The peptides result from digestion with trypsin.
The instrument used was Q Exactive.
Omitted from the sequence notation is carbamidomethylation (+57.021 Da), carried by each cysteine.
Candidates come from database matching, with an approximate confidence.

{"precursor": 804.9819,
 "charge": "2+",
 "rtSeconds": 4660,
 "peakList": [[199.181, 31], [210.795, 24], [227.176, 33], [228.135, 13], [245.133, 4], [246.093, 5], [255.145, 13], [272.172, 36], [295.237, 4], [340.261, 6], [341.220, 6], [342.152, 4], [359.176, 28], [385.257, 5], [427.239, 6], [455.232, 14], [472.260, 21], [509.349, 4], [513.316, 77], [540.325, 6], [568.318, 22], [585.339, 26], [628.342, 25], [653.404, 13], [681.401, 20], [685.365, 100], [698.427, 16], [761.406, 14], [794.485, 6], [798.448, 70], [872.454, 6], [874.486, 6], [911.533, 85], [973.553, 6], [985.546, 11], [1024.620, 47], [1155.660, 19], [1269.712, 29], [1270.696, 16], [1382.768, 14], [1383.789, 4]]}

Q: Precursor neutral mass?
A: Neutral mass = 2 × (m/z − 1.00728) = 1607.949 Da.

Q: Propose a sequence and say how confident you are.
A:
1) LLLNMLLIGN[Deamidated]GAIPR, probability 0.99

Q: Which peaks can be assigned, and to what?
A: 199.18 -> a2, 227.18 -> b2, 228.14 -> LN internal, 245.13 -> ML internal, 246.09 -> NM internal, 255.15 -> y2-NH3, 272.17 -> y2, 340.26 -> b3, 341.22 -> LLN internal, 359.18 -> LNM internal, 385.26 -> y3, 472.26 -> LLNM internal, 513.32 -> y5, 568.32 -> b5-NH3, 585.34 -> b5, 628.34 -> y6, 681.40 -> b6-NH3, 685.37 -> y7, 698.43 -> b6, 794.49 -> b7-NH3, 798.45 -> y8, 911.53 -> y9, 1024.62 -> y10, 1155.66 -> y11, 1269.71 -> y12

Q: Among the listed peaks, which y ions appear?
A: y2, y3, y5, y6, y7, y8, y9, y10, y11 and y12.

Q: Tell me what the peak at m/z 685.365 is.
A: That peak, m/z 685.365, is y7: the last 7 residues (GNGAIPR), charge 1+.

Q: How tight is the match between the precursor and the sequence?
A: The mass error is +3.7 ppm, as the calculated m/z is 804.9789.

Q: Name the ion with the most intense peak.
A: The ion y7 accounts for m/z 685.365: the last 7 residues (GNGAIPR), charge 1+.